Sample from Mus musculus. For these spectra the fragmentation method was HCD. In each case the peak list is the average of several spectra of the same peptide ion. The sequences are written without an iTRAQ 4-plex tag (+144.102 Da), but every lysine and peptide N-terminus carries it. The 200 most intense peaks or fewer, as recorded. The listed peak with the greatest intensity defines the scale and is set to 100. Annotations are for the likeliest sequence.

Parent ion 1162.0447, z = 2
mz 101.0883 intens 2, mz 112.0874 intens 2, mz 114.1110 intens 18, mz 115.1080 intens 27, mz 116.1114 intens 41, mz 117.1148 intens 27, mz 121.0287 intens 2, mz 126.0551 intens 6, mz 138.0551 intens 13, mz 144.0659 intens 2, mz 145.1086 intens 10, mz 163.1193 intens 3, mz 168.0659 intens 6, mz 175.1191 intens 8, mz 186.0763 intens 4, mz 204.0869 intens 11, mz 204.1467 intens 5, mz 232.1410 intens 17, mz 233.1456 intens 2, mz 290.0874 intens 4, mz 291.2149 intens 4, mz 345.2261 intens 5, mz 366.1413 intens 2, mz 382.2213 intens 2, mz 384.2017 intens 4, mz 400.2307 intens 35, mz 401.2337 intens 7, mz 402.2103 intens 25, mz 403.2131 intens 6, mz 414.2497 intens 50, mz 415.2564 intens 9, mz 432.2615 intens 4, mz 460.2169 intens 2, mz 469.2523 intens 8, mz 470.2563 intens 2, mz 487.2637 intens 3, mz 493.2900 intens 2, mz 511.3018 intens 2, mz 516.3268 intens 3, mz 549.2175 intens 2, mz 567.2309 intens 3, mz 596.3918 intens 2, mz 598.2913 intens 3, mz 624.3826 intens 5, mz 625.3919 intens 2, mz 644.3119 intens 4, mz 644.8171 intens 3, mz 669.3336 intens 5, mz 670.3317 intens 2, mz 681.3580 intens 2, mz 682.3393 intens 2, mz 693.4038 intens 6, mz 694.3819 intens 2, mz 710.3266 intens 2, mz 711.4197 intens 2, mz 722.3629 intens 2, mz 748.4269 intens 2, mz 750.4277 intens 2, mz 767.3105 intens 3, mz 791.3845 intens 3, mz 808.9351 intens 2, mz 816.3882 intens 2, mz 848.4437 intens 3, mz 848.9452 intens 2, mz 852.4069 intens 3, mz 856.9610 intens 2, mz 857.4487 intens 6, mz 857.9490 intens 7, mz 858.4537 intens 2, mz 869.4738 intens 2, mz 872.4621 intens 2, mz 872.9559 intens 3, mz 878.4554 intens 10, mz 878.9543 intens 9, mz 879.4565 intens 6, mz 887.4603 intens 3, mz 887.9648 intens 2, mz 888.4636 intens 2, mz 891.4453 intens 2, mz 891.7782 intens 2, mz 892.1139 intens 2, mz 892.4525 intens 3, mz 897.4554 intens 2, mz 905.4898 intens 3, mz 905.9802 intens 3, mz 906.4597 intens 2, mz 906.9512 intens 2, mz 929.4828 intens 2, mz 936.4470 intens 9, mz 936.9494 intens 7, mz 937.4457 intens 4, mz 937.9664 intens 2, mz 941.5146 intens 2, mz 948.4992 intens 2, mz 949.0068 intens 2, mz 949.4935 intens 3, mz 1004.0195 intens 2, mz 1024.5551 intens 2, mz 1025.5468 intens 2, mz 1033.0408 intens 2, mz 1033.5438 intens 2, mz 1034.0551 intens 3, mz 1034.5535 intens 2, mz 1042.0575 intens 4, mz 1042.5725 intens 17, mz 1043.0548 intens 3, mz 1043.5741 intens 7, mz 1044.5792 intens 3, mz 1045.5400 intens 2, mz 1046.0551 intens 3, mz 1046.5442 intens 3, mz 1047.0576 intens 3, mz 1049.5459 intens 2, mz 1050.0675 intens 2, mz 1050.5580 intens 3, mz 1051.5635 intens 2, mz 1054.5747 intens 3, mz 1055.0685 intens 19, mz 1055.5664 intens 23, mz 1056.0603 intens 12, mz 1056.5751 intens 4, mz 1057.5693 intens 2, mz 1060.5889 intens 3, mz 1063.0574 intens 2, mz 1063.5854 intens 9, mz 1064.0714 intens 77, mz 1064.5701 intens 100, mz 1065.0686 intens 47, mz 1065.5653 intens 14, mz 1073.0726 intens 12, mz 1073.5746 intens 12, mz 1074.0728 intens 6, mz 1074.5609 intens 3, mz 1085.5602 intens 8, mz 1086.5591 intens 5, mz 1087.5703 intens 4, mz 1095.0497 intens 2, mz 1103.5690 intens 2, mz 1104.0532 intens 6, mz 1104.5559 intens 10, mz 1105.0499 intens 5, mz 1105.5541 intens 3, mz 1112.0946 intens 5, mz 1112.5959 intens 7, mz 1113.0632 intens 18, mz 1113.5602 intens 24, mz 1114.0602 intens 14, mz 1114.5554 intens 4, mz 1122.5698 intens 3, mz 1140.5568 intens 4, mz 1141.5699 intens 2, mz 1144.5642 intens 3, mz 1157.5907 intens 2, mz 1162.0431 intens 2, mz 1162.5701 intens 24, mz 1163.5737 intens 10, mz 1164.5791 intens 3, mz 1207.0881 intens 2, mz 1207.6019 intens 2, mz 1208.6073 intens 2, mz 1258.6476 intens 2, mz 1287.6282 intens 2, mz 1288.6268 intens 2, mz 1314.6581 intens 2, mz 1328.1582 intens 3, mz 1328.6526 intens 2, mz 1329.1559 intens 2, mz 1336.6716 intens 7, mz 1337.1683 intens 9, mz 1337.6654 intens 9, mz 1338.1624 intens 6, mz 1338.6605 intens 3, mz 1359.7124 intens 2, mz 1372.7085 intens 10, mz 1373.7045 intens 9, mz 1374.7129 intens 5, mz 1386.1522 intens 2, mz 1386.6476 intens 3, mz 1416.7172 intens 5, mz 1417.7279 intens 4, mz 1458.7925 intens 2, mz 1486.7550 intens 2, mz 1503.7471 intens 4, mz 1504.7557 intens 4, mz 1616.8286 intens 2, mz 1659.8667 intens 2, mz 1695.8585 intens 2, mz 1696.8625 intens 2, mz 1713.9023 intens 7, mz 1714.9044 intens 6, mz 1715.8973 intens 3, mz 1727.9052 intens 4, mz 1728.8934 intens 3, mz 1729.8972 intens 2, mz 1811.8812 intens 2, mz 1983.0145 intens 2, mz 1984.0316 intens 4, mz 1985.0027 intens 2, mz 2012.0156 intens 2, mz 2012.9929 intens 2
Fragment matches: 175.1191: y1; 400.2307: y4; 567.2309: y5; 767.3105: y7; 1140.5568: y9; 1811.8812: y16; 232.1410: b1; 345.2261: b2; 722.3629: b5; 382.2213: y4-H2O; 469.2523: y5-H3PO4; 549.2175: y5-H2O; 598.2913: y6-H3PO4; 669.3336: y7-H3PO4; 1042.5725: y9-H3PO4; 1258.6476: y11-H3PO4; 1359.7124: y12-H3PO4; 1416.7172: y13-H3PO4; 1503.7471: y14-H3PO4; 1616.8286: y15-H3PO4; 1713.9023: y16-H3PO4; 857.4487: y16-H3PO4++; 414.2497: b3-H3PO4; 511.3018: b4-H3PO4; 624.3826: b5-H3PO4; 711.4197: b6-H3PO4; 791.3845: b6-H2O; 1085.5602: b10-H3PO4; 1458.7925: b12-H3PO4; 204.1467: a1; 1113.0632: precursor-H3PO4++; 1162.0431: precursor++; 112.0874: immonium R-NH3; 145.1086: whole tag; 114.1110: reporter; 115.1080: reporter; 116.1114: reporter; 117.1148: reporter; 233.1456: b1 isotope; 401.2337: y4 isotope; 415.2564: b3-H3PO4 isotope; 470.2563: y5-H3PO4 isotope; 625.3919: b5-H3PO4 isotope; 670.3317: y7-H3PO4 isotope; 857.9490: y16-H3PO4++ isotope; 858.4537: y16-H3PO4++ 2nd isotope; 1043.5741: y9-H3PO4 isotope; 1044.5792: y9-H3PO4 2nd isotope; 1086.5591: b10-H3PO4 isotope; 1087.5703: b10-H3PO4 2nd isotope; 1113.5602: precursor-H3PO4++ isotope; 1114.0602: precursor-H3PO4++ 2nd isotope; 1114.5554: precursor-H3PO4++ 3rd isotope; 1141.5699: y9 isotope; 1417.7279: y13-H3PO4 isotope; 1504.7557: y14-H3PO4 isotope; 1714.9044: y16-H3PO4 isotope; 1715.8973: y16-H3PO4 2nd isotope
Proposed sequence: SLS[+79.9663]PLSGTTDTKAES[+79.9663]PAGR
Assignment confidence: near certain, 98%
Modifications: phosphorylation on S3 and phosphorylation on S15
Theoretical neutral mass: 2322.0749 Da
Organism: Mus musculus
Order not shown by the fragments: P4-L5, S6-D10, T11-K12, A13-E14, P16-G18